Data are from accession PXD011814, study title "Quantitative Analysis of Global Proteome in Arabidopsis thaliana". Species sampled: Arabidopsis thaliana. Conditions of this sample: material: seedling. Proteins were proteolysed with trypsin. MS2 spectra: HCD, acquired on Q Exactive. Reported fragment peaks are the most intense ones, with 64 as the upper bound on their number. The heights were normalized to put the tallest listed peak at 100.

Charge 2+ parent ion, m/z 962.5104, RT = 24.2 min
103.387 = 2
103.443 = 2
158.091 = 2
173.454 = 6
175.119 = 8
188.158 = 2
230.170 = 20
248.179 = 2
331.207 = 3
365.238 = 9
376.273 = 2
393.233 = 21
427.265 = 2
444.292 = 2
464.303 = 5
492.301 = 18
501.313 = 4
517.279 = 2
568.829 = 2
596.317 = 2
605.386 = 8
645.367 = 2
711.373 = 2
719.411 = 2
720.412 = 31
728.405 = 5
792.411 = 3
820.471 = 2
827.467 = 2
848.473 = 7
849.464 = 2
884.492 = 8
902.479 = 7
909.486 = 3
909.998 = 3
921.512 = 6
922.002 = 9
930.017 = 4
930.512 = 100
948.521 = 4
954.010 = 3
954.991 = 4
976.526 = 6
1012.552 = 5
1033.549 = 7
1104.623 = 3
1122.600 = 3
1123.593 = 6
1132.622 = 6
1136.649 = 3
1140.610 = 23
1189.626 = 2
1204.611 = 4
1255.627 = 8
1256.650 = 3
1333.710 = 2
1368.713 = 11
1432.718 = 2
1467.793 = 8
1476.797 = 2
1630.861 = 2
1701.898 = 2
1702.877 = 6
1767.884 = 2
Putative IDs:
  [+229.1629]-YVLDQQGVGGSM[+15.9949]IGVR (very high)
Modified residues: a TMT 6/10/11-plex tag on the N-terminus and oxidation on M12 | Calculated mass: 1923.0087 Da | Precursor mass error: -1.3 ppm | Share of listed intensity explained: 74% | Residues the ladder does not order: G9-M12, G14-V15
Assigned peaks:
103.387 = 2 <unassigned>
103.443 = 2 <unassigned>
158.091 = 2 <y1-NH3>
173.454 = 6 <unassigned>
175.119 = 8 <y1>
188.158 = 2 <unassigned>
230.170 = 20 <cleaved tag>
248.179 = 2 <unassigned>
331.207 = 3 <y3>
365.238 = 9 <a1>
376.273 = 2 <unassigned>
393.233 = 21 <b1>
427.265 = 2 <y4-NH3>
444.292 = 2 <y4>
464.303 = 5 <a2>
492.301 = 18 <b2>
501.313 = 4 <unassigned>
517.279 = 2 <unassigned>
568.829 = 2 <unassigned>
596.317 = 2 <unassigned>
605.386 = 8 <b3>
645.367 = 2 <unassigned>
711.373 = 2 <unassigned>
719.411 = 2 <unassigned>
720.412 = 31 <b4>
728.405 = 5 <y8-CH4SO>
792.411 = 3 <unassigned>
820.471 = 2 <a5>
827.467 = 2 <y9-CH4SO>
848.473 = 7 <b5>
849.464 = 2 <unassigned>
884.492 = 8 <y10-CH4SO>
902.479 = 7 <unassigned>
909.486 = 3 <unassigned>
909.998 = 3 <unassigned>
921.512 = 6 <unassigned>
922.002 = 9 <unassigned>
930.017 = 4 <unassigned>
930.512 = 100 <p-CH4SO^2>
948.521 = 4 <unassigned>
954.010 = 3 <unassigned>
954.991 = 4 <unassigned>
976.526 = 6 <b6>
1012.552 = 5 <y11-CH4SO>
1033.549 = 7 <b7>
1104.623 = 3 <a8>
1122.600 = 3 <unassigned>
1123.593 = 6 <unassigned>
1132.622 = 6 <b8>
1136.649 = 3 <unassigned>
1140.610 = 23 <y12-CH4SO>
1189.626 = 2 <unassigned>
1204.611 = 4 <y12>
1255.627 = 8 <unassigned>
1256.650 = 3 <unassigned>
1333.710 = 2 <unassigned>
1368.713 = 11 <y14-CH4SO>
1432.718 = 2 <y14>
1467.793 = 8 <y15-CH4SO>
1476.797 = 2 <unassigned>
1630.861 = 2 <unassigned>
1701.898 = 2 <unassigned>
1702.877 = 6 <unassigned>
1767.884 = 2 <unassigned>